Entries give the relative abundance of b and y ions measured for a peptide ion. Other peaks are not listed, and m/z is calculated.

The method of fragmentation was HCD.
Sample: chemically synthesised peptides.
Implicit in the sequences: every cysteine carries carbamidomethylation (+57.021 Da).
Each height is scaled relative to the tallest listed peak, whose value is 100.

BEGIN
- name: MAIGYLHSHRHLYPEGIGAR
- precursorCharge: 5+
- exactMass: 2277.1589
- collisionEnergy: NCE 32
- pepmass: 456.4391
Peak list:
152.092 <3> (y3(2+))
175.119 <27> (y1)
203.085 <20> (b2)
208.634 <1> (y4(2+))
246.156 <7> (y2)
303.178 <100> (y3)
316.169 <1> (b3)
350.193 <4> (y7(2+))
416.262 <7> (y4)
472.915 <1> (b12(3+))
473.283 <20> (y5)
498.264 <2> (y13(3+))
527.270 <1> (b13(3+))
536.254 <1> (b5)
543.950 <1> (y14(3+))
583.798 <1> (b10(2+))
602.326 <3> (y6)
649.338 <1> (b6)
652.327 <4> (b11(2+))
655.006 <3> (y17(3+))
699.378 <6> (y7)
703.376 <1> (y12(2+))
708.870 <7> (b12(2+))
746.892 <4> (y13(2+))
790.401 <8> (b13(2+))
815.422 <3> (y14(2+))
862.442 <1> (y8)
END

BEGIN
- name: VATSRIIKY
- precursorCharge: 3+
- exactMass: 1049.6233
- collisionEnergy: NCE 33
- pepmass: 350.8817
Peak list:
171.113 <26> (b2)
182.081 <100> (y1)
310.176 <52> (y2)
440.766 <19> (y7(2+))
476.285 <18> (y8(2+))
692.445 <4> (y5)
779.477 <49> (y6)
880.525 <22> (y7)
END

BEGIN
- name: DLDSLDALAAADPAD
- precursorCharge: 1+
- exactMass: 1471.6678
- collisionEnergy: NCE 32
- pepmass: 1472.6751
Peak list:
229.118 <36> (b2)
302.135 <83> (y3)
344.145 <33> (b3)
417.162 <11> (y4)
431.177 <60> (b4)
544.261 <28> (b5)
630.273 <10> (y7)
659.288 <32> (b6)
730.325 <100> (b7)
843.409 <33> (b8)
914.447 <27> (b9)
985.484 <14> (b10)
END

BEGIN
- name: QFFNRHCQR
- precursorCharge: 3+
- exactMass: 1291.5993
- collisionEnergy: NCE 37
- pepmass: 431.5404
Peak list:
175.119 <91> (y1)
300.637 <20> (y4(2+))
303.178 <22> (y2)
378.688 <27> (y5(2+))
435.709 <57> (y6(2+))
463.208 <68> (y3)
509.243 <100> (y7(2+))
582.778 <30> (y8(2+))
600.267 <60> (y4)
END

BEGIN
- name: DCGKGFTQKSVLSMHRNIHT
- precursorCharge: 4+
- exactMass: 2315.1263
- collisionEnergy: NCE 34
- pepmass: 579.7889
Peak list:
120.066 <99> (y1)
231.094 <6> (b4(2+))
257.124 <71> (y2)
276.065 <69> (b2)
333.086 <12> (b3)
383.663 <5> (b7(2+))
389.209 <11> (y6(2+))
454.730 <7> (y7(2+))
461.181 <5> (b4)
474.926 <9> (y12(3+))
484.251 <9> (y4)
498.246 <38> (y8(2+))
518.203 <7> (b5)
551.295 <35> (y14(3+))
554.788 <70> (y9(2+))
600.318 <5> (y15(3+))
604.322 <29> (y10(2+))
611.635 <7> (b16(3+))
619.325 <33> (y16(3+))
640.353 <26> (y5)
647.838 <100> (y11(2+))
649.649 <17> (b17(3+))
662.023 <8> (y17(3+))
665.271 <24> (b6)
681.030 <32> (y18(3+))
687.344 <17> (b18(3+))
711.885 <39> (y12(2+))
766.319 <14> (b7)
777.411 <21> (y6)
826.438 <8> (y14(2+))
894.377 <20> (b8)
908.452 <10> (y7)
928.483 <12> (y16(2+))
995.484 <18> (y8)
1108.568 <11> (y9)
END